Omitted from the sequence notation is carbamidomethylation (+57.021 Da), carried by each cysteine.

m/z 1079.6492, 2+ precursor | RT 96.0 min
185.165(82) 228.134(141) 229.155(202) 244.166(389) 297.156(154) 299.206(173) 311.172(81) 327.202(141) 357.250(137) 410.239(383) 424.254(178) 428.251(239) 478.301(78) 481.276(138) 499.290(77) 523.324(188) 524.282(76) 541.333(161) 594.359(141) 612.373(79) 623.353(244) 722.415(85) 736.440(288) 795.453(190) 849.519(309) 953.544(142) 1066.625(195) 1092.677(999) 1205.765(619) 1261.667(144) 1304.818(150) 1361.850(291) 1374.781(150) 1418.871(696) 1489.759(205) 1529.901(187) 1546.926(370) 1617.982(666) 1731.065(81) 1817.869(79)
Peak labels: {"244.166": "y2", "357.250": "y3", "1092.677": "y10", "1205.765": "y11", "1304.818": "y12", "1361.850": "y13", "1418.871": "y14", "1546.926": "y15", "1617.982": "y16", "1731.065": "y17", "228.134": "b2", "327.202": "b3", "428.251": "b4", "541.333": "b5", "612.373": "b6", "953.544": "b10", "1066.625": "b11", "795.453": "b16++", "1529.901": "y15-NH3", "410.239": "b4-H2O", "523.324": "b5-H2O", "594.359": "b6-H2O", "722.415": "b7-H2O", "299.206": "a3", "424.254": "internal VLPN", "524.282": "internal PNIQA", "623.353": "internal PNIQAV"}
Peptide matches: {"(+42.01)-GKVTIAQGGVLPNIQAVLLPK": "75%", "GK(+42.01)VTIAQGGVLPNIQAVLLPK": "20%"}
The site of the modification is ambiguous.
Measured neutral mass: 2157.284 Da

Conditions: Biological source: Homo sapiens. Fragmentation technique: HCD.